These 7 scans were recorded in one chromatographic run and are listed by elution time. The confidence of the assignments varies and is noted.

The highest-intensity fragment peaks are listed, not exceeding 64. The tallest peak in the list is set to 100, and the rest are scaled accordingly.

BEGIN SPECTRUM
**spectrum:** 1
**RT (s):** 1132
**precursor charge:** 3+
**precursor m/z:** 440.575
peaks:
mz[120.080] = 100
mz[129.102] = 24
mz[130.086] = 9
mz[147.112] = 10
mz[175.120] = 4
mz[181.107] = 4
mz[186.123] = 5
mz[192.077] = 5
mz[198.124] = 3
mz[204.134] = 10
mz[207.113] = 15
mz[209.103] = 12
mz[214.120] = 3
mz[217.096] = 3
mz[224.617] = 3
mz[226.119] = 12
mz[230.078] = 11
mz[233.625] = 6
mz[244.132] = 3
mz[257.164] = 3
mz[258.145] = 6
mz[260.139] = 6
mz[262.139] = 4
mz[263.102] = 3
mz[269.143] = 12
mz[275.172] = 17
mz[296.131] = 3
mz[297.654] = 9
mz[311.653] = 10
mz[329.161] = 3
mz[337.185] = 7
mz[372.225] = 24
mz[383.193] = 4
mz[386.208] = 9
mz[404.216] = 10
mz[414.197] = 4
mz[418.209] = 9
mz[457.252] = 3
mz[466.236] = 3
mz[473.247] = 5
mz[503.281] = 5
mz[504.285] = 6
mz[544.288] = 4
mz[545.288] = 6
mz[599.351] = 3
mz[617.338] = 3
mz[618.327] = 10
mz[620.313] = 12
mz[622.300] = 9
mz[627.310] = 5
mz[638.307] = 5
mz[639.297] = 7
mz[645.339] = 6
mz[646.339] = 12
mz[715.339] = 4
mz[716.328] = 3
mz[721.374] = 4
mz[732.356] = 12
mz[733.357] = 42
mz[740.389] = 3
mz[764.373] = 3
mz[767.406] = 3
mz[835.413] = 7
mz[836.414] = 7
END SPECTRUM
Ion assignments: y1 +K at 147.112 | y2 +Q at 275.172 | y3 +P at 372.225 | y5 +NL at 599.351 | b2 +AH at 209.103 | b3 +S at 296.131 | b7 at 622.300 | b7++ at 311.653 | b8 +V at 721.374 | b9 +N at 835.413 | b9++ at 418.209 | y1-H2O at 129.102 | y1-NH3 at 130.086 | y2-H2O at 257.164 | y2-NH3 at 258.145 | y10-NH3++ at 504.285 | b10-NH3++ at 466.236 | a2 at 181.107 | b9 isotope at 836.414
Call: AHSST[Dehydrated]VGVNLPQK [45%]; AHSS[Dehydrated]TVGVNLPQK [30%]; AHS[Dehydrated]STVGVNLPQK [10%]
The site of the modification is ambiguous.
Measured neutral mass: 1318.703 Da

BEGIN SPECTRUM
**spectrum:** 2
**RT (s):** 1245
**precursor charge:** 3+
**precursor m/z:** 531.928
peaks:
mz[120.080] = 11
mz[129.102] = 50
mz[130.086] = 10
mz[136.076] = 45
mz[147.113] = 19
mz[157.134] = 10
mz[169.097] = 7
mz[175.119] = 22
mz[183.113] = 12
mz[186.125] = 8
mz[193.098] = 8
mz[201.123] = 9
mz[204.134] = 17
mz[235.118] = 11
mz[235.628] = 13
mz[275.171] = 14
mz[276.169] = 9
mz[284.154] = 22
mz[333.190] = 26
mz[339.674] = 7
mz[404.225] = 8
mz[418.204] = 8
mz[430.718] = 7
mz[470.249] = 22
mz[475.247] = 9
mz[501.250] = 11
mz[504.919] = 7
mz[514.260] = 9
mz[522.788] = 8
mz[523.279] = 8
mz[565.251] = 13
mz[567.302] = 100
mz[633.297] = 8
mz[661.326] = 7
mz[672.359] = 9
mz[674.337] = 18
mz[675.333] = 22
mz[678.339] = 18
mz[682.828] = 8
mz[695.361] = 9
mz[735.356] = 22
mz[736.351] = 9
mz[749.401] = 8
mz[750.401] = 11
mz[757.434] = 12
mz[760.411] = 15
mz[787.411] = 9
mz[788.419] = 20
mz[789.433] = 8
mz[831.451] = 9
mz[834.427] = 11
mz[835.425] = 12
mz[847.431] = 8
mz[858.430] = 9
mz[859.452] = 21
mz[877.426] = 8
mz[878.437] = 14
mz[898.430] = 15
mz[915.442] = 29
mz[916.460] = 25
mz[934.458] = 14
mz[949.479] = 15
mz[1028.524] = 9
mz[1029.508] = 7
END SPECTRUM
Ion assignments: y1 +R at 175.119 | y2 +T at 276.169 | y3 +G at 333.190 | y4 +H at 470.249 | y4++ at 235.628 | y5 +P at 567.302 | y5++ at 284.154 | y6 +Q at 695.361 | y7 +Y at 858.430 | y8 +G at 915.442 | y9 +I at 1028.524 | b2 +KG at 186.125 | b5 +TM[Oxidation]M at 565.251 | b6 +I at 678.339 | b6++ at 339.674 | b7 +G at 735.356 | b8 +Y at 898.430 | b2-NH3 at 169.097 | b5-CH4SO at 501.250 | b8-CH4SO at 834.427 | internal PH at 235.118 | Y immonium at 136.076 | b8-CH4SO isotope at 835.425
Call: KGTM[Oxidation]MIGYQPHGTR as its M+1 isotope [50%]; KGTMM[Oxidation]IGYQPHGTR as its M+1 isotope [45%]
The site of the modification is ambiguous.
Measured neutral mass: 1592.762 Da (M+1 peak)

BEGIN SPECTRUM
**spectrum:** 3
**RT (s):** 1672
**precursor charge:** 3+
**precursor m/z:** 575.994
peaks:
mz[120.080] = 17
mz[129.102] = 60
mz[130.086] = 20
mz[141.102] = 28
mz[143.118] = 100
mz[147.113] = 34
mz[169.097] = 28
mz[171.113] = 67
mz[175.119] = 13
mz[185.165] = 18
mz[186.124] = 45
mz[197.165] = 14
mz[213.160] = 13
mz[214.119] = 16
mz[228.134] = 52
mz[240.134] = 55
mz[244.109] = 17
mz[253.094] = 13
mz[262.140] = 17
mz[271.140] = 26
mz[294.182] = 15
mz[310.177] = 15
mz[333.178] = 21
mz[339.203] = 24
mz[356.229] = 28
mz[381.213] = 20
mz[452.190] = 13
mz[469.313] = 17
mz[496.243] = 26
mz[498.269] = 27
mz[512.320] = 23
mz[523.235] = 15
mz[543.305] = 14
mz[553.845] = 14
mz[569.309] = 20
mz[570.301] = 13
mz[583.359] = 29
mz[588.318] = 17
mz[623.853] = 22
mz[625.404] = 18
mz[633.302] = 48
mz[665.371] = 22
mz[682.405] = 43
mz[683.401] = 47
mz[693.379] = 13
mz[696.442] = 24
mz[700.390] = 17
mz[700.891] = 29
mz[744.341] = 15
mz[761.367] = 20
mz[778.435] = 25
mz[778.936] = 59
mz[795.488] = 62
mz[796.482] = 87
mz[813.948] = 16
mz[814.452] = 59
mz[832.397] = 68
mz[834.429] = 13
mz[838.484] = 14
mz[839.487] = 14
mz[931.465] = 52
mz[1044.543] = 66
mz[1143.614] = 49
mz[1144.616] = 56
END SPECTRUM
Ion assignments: y1 +K at 147.113 | y2 +Y at 310.177 | y3 +A at 381.213 | y4 +D at 496.243 | y5 +H at 633.302 | y6 +Q at 761.367 | y7 +A at 832.397 | y8 +V at 931.465 | y9 +L at 1044.543 | y10 +V at 1143.614 | y12++ +AK[Carbamidomethyl] at 700.390 | y14++ +GV at 778.435 | y15++ +A at 813.948 | b2 +VA at 171.113 | b3 +G at 228.134 | b6 +VAK[Carbamidomethyl] at 583.359 | y1-H2O at 129.102 | y1-NH3 at 130.086 | y6-NH3 at 744.341 | a2 at 143.118 | internal VAK[Carbamidomethyl] at 356.229 | internal AQHD at 452.190 | internal AK[Carbamidomethyl]VL at 469.313 | y10 isotope at 1144.616
Call: VAGVAK[Carbamidomethyl]VLVAQHDAYK [75%]; none of these [25%]
Measured neutral mass: 1724.960 Da

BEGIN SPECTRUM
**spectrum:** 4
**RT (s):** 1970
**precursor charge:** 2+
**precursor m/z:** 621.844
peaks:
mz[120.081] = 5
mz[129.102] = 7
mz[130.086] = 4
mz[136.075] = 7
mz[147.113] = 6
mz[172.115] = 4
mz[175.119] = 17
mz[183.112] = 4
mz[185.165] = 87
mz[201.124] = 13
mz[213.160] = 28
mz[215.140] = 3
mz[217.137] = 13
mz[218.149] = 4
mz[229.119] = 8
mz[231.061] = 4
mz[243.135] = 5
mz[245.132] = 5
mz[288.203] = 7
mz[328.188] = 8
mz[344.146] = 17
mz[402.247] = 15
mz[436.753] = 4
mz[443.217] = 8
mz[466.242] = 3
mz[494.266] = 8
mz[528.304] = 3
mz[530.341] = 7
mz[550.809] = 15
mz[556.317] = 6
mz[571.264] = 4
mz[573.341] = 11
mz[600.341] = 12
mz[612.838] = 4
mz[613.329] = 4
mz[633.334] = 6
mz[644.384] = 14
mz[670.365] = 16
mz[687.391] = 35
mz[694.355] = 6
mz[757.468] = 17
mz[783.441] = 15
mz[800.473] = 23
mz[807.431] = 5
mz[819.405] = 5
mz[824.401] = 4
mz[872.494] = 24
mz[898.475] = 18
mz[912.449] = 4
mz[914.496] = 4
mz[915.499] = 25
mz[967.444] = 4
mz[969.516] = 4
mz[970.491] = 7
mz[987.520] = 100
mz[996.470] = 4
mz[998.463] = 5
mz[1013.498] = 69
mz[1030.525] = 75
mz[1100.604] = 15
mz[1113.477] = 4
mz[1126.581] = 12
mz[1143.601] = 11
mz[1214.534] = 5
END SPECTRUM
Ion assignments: y1 +R at 175.119 | y2 +I at 288.203 | y3 +N at 402.247 | y4 +K[Carbamyl] at 573.341 | y5 +N at 687.391 | y6 +L at 800.473 | y7 +D at 915.499 | y8 +D at 1030.525 | y9 +L at 1143.601 | b2 +VL at 213.160 | b3 +D at 328.188 | b4 +D at 443.217 | y4-NH3 at 556.317 | y5-NH3 at 670.365 | y6-NH3 at 783.441 | y7-NH3 at 898.475 | y8-NH3 at 1013.498 | y9-NH3 at 1126.581 | a2 at 185.165 | prec-H2O++ at 612.838 | prec-NH3++ at 613.329 | internal LD-CO at 201.124 | internal LD at 229.119 | internal DD at 231.061 | internal LDD at 344.146
Call: VLDDLNK[Carbamyl]NIR [90%]
Molecular formula: C52H91N17O18
Monoisotopic mass: 1241.6728 Da
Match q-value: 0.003
Measured neutral mass: 1241.673 Da

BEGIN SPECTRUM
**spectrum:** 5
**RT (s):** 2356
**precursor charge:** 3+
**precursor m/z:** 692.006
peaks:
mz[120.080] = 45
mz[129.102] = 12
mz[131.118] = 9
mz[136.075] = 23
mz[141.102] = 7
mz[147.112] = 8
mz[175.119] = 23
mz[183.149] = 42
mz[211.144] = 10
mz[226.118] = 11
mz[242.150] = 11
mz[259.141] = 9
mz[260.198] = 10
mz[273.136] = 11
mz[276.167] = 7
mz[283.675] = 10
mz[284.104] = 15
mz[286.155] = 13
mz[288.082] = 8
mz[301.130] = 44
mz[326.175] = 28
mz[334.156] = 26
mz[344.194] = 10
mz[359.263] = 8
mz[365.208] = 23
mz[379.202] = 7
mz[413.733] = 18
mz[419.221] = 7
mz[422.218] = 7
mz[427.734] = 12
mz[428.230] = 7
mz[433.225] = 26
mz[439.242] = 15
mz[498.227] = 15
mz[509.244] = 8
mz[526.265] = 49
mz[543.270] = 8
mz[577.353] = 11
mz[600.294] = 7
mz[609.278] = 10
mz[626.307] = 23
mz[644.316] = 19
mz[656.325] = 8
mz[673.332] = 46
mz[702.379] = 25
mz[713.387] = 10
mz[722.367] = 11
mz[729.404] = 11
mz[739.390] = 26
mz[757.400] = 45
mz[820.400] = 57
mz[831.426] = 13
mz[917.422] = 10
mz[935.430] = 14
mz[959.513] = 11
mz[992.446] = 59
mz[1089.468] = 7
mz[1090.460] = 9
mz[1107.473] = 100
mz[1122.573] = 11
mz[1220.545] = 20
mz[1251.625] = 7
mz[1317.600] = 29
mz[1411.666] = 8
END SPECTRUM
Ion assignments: y1 +R at 175.119 | y2 +T at 276.167 | y4 +SY at 526.265 | y5 +F at 673.332 | y6 +F at 820.400 | y7 +D at 935.430 | y8 +G at 992.446 | y9 +D at 1107.473 | y10 +I at 1220.545 | y11 +P at 1317.600 | b2 +YH at 301.130 | b4 +GK[Carbamidomethyl] at 543.270 | b5 +T at 644.316 | b6 +I at 757.400 | b6++ at 379.202 | b7++ +P at 427.734 | y2-NH3 at 259.141 | y7-H2O at 917.422 | y9-H2O at 1089.468 | y9-NH3 at 1090.460 | b5-H2O at 626.307 | b6-H2O at 739.390 | b7-NH3++ at 419.221 | b10-NH3 at 1122.573 | a2 at 273.136 | a6 at 729.404 | internal IP-CO at 183.149 | internal IP at 211.144 | internal DGD at 288.082 | internal GK[Carbamidomethyl]T at 344.194 | F immonium at 120.080 | Y immonium at 136.075
Call: YHGK[Carbamidomethyl]TIPIDGDFFSYTR [70%]; none of these [30%]
Measured neutral mass: 2072.996 Da

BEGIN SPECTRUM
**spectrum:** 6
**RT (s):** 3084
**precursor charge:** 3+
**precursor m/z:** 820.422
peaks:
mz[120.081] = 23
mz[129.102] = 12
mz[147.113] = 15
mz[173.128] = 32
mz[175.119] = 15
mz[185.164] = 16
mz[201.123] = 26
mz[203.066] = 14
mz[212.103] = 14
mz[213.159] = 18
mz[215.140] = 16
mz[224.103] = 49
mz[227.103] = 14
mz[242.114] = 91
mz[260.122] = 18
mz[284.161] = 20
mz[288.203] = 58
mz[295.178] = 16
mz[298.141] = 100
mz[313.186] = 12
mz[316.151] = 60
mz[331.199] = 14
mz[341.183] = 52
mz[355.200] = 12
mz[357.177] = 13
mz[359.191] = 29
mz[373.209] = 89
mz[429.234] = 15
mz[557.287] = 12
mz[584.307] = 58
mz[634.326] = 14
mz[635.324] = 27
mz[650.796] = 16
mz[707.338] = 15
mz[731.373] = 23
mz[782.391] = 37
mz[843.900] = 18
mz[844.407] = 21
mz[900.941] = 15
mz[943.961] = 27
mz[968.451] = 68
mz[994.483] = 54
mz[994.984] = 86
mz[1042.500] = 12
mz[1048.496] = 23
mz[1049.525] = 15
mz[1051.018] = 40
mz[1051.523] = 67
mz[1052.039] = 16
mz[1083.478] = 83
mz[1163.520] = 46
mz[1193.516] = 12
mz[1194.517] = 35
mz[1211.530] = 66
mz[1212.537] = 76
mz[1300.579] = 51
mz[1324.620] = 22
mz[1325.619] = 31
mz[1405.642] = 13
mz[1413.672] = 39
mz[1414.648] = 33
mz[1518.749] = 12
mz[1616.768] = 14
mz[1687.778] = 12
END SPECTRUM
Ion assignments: y1 +K at 147.113 | y3 +PE at 373.209 | y5 +PN at 584.307 | y6 +F at 731.373 | y9 +STE at 1048.496 | y10 +D at 1163.520 | y11 +H at 1300.579 | y11++ at 650.796 | y12 +L at 1413.672 | y12++ at 707.338 | y15++ +SSV at 843.900 | y17++ +SL at 943.961 | y18++ +T at 994.483 | y19++ +I at 1051.018 | b3 +GTT at 260.122 | b4 +V at 359.191 | y1-H2O at 129.102 | y3-H2O at 355.200 | y19-NH3++ at 1042.500 | b3-H2O at 242.114 | b4-H2O at 341.183 | a4 at 331.199 | F immonium at 120.081 | y15++ isotope at 844.407 | y18++ isotope at 994.984 | y19++ isotope at 1051.523
Call: GTTVITSLSSVLHDSTEFPNPEK [90%]
Molecular formula: C107H171N27O39
Monoisotopic mass: 2458.2227 Da
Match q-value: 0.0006
Measured neutral mass: 2458.244 Da

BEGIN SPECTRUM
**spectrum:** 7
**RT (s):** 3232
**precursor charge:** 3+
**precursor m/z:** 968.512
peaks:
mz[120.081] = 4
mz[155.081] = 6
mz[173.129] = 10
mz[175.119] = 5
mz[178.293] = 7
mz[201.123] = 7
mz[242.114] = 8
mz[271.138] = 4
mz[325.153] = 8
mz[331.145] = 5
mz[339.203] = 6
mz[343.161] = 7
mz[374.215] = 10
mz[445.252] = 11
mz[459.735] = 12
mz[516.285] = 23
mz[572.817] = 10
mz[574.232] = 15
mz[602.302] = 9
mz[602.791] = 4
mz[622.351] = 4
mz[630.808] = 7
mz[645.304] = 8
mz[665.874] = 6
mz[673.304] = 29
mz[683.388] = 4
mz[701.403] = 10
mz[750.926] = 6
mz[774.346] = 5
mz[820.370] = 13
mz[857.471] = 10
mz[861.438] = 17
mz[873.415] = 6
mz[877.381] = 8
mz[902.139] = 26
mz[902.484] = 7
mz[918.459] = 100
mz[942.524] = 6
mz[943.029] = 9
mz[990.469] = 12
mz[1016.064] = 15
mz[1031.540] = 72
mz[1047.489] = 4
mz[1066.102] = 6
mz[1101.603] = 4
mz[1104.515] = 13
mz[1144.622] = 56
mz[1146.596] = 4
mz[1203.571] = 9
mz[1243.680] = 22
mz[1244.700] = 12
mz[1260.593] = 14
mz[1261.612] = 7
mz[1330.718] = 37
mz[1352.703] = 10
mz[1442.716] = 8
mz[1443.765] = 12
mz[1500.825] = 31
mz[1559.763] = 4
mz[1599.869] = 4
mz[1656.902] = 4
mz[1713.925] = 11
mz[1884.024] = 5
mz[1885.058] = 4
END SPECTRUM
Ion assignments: y1 +R at 175.119 | y4 +GAA at 374.215 | y5 +A at 445.252 | y6 +A at 516.285 | y7 +K[Carbamidomethyl] at 701.403 | y8 +C[Carbamidomethyl] at 861.438 | y9 +G at 918.459 | y9++ at 459.735 | y10 +I at 1031.540 | y11 +I at 1144.622 | y11++ at 572.817 | y12 +V at 1243.680 | y12++ at 622.351 | y13 +S at 1330.718 | y13++ at 665.874 | y15 +GL at 1500.825 | y15++ at 750.926 | y16 +V at 1599.869 | y17 +G at 1656.902 | y18 +G at 1713.925 | y18++ at 857.471 | y20 +GL at 1884.024 | y20++ at 942.524 | y21++ +F at 1016.064 | b2 +VT at 201.123 | b8 at 774.346 | b9 +V at 873.415 | b16-H2O at 1442.716 | a2 at 173.129 | internal PG at 155.081 | internal PGS at 242.114 | internal GGVG at 271.138 | internal C[Carbamidomethyl]AV at 331.145 | internal TPGS at 343.161 | internal PGSTC[Carbamidomethyl]A at 574.232 | F immonium at 120.081 | y20++ isotope at 943.029
Call: VTPGSTC[Carbamidomethyl]AVFGLGGVGLSVIIGC[Carbamidomethyl]K[Carbamidomethyl]AAGAAR [75%]; none of these [25%]
Measured neutral mass: 2902.514 Da

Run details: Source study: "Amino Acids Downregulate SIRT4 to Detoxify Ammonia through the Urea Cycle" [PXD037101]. organism=Mus musculus. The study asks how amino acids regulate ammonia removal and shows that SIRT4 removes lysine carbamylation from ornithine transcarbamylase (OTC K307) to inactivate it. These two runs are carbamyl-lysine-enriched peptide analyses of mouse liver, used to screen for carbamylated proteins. Experimental condition: material: liver; extract: carbamyl-lysine peptide immunoenrichment. The peptides come from proteins digested with trypsin. Instrument: Orbitrap Fusion Lumos (fragmentation by HCD).